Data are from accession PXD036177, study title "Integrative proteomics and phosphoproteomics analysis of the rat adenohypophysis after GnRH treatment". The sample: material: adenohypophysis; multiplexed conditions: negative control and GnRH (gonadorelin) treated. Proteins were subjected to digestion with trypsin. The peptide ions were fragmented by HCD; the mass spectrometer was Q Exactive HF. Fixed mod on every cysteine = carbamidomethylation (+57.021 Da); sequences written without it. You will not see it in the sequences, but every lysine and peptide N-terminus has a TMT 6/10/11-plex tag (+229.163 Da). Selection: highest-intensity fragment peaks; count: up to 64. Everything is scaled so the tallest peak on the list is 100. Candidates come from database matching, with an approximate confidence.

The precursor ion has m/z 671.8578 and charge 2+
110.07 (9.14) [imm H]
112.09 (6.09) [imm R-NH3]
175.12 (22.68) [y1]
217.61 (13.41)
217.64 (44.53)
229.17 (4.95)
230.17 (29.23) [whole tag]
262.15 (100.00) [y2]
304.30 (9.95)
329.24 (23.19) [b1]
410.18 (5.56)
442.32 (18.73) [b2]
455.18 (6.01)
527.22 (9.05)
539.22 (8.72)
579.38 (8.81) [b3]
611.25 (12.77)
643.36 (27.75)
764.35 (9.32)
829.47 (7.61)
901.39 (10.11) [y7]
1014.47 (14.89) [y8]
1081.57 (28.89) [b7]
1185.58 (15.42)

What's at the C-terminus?
It is arginine (R).

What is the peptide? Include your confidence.
* VLHSYHDSR (0.99)

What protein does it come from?
Septin (Septin6, A0A8I6AA08), residues 139 to 147.

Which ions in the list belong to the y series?
y1, y2, y7 and y8.

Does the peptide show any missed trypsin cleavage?
Missed sites: 0.

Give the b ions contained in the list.
b1, b2, b3 and b7.